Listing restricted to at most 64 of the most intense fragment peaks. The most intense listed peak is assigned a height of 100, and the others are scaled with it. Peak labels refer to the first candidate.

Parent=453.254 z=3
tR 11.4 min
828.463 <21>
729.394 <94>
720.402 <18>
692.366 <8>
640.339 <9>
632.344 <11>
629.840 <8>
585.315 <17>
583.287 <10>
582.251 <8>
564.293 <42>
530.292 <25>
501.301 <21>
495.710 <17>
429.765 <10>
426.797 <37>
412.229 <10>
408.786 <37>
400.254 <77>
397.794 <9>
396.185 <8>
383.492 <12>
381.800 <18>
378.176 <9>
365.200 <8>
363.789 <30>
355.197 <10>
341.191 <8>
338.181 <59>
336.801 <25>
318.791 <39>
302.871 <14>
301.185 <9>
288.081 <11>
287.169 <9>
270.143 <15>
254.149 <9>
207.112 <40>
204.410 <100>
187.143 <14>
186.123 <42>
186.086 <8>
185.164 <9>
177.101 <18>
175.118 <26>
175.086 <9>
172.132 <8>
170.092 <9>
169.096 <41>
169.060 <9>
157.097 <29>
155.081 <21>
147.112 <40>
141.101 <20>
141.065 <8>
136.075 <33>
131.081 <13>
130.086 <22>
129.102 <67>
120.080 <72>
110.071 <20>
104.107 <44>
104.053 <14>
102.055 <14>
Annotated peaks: y7 729.394, y4 400.254, a2 129.102, y1 147.112, b2 157.097, b5 530.292, y1-NH3 130.086, y5 501.301, y8 828.463, immonium M 104.053, y6 632.344, internal-PMTPGV 583.287, b7-NH3 2+ 355.197, internal-PGV 254.149, y7 2+ 365.200, y12 2+ 629.840
Sequence: VGSTK(cam)VPMTPGVK - 0.70
Precursor neutral mass: 1356.740 Da

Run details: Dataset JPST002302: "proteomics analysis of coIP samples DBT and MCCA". The sample under study is from Mus musculus. Enzyme: trypsin. Fragmentation: HCD; instrument: Q Exactive.